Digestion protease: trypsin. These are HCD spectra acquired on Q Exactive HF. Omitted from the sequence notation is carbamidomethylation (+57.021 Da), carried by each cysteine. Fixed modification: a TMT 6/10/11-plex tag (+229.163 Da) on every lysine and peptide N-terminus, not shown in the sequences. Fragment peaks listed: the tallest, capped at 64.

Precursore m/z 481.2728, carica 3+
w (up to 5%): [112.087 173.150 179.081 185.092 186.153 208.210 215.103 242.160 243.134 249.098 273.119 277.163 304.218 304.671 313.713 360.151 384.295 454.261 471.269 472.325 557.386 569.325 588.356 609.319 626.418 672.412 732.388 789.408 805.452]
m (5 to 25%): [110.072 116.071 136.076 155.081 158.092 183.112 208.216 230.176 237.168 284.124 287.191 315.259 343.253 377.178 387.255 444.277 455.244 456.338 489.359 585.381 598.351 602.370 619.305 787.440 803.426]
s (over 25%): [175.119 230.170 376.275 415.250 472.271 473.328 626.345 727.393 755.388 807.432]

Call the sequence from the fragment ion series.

From precursor m/z 481.2728 and charge 3+, the neutral mass comes to 1440.797 Da.

Start at 19.018 (water plus a proton) and follow the y series from the C-terminus:
y1 376.275: +357.257 = K(+229.16)
y2 473.328: +97.053 = P
y3 588.356: +115.028 = D
From the last y ion to the whole peptide (MH+): 853.45 = a gap that this step does not resolve

b-ion ladder, read starting at the N-terminus, from a single proton (1.007):
b1 287.191: +286.184 = G with the terminal +229.16
b2 415.250: +128.059 = Q
b3 472.271: +57.021 = G
b4 569.325: +97.054 = P
b5 626.345: +57.020 = G
b6 755.388: +129.043 = E

Joining the ladders at b 755.388 and y 588.356: 99.07 = V

The sequence assigned to this spectrum is GQGPGEVDPK, and its computed mass is 1440.798 Da.

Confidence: 99%
Assignments: 155.08 = internal GP | 215.10 = internal VD | 230.17 = whole tag | 237.17 = y2²⁺ | 284.12 = internal PGE | 287.19 = b1 | 376.28 = y1 | 387.26 = a2 | 415.25 = b2 | 444.28 = a3 | 454.26 = b3-H2O | 455.24 = b3-NH3 | 472.27 = b3 | 473.33 = y2 | 569.33 = b4 | 588.36 = y3 | 598.35 = a5 | 609.32 = b5-NH3 | 626.35 = b5 | 727.39 = a6 | 755.39 = b6